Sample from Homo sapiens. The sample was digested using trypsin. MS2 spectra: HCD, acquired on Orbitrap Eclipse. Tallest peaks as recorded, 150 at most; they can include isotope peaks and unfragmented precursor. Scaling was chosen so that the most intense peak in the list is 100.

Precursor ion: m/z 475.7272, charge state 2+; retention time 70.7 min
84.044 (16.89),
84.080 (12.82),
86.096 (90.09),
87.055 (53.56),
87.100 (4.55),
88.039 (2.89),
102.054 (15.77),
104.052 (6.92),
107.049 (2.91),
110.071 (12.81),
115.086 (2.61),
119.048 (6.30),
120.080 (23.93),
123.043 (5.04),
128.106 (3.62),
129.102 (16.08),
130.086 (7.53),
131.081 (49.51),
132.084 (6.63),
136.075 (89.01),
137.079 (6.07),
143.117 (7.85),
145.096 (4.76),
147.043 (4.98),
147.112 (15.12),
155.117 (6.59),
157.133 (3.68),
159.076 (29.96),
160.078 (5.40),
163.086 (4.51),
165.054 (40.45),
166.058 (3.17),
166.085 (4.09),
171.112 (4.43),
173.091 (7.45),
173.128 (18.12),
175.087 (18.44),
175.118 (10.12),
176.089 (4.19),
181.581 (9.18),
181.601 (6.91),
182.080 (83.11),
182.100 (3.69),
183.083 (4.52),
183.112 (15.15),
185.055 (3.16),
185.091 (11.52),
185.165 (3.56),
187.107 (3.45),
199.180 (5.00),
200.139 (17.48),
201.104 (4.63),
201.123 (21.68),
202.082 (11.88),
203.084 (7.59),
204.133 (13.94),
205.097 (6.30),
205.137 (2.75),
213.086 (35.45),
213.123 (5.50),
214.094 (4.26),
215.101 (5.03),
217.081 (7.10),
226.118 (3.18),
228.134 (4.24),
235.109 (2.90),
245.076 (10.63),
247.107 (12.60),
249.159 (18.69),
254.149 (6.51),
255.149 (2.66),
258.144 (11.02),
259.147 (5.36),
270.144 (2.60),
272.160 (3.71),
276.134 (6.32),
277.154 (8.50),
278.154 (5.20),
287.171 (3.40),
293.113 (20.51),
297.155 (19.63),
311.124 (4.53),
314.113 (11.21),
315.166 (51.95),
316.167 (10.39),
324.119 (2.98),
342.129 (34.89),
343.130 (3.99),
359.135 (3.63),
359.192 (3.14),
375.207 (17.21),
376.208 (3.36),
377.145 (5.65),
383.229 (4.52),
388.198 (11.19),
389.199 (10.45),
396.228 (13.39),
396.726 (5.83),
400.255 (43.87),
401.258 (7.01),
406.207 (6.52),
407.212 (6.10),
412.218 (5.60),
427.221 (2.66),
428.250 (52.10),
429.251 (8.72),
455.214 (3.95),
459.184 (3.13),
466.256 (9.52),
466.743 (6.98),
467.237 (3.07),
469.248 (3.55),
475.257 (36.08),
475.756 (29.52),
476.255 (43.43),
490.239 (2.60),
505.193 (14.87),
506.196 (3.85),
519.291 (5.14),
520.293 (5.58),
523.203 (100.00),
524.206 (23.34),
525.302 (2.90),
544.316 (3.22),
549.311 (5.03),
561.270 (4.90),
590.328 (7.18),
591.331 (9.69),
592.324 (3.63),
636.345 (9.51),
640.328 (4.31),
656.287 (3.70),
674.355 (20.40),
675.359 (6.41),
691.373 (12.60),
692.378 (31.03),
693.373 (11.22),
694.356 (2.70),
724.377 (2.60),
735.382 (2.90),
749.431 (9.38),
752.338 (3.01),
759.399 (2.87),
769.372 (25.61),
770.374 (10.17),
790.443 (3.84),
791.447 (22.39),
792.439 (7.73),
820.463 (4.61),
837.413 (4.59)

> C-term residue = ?
Y (tyrosine).

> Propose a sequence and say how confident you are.
ISNIPDEY
Estimated probability: 0.95

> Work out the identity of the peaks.
84.044 E-H2O immonium, 86.096 L/I immonium, 87.055 N immonium, 87.100 L/I immonium isotope, 88.039 D immonium, 102.054 E immonium, 136.075 Y immonium, 137.079 Y immonium isotope, 173.128 a_2, 182.080 y_1, 183.083 y_1 isotope, 183.112 b_2-H2O, 201.123 b_2, 287.171 a_3, 293.113 y_2-H2O, 297.155 b_3-H2O, 311.124 y_2, 315.166 b_3, 316.167 b_3 isotope, 324.119 int PDE-H2O, 342.129 int PDE, 343.130 int PDE isotope, 400.255 a_4, 401.258 a_4 isotope, 412.218 int SNIP, 428.250 b_4, 429.251 b_4 isotope, 455.214 int IPDE, 505.193 y_4-H2O, 506.196 y_4-H2O isotope, 523.203 y_4, 524.206 y_4 isotope, 525.302 b_5, 640.328 b_6, 752.338 b_7-NH3, 769.372 b_7, 770.374 b_7 isotope

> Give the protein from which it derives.
Lumican (LUM, P51884), residues 217 to 224.

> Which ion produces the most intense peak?
Ion y_4 is the peak at m/z 523.203: the last 4 residues (PDEY), charge 1+.

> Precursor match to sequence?
The m/z calculates to 475.7269, so the error is +0.6 ppm.

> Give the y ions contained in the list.
y1, y2 and y4.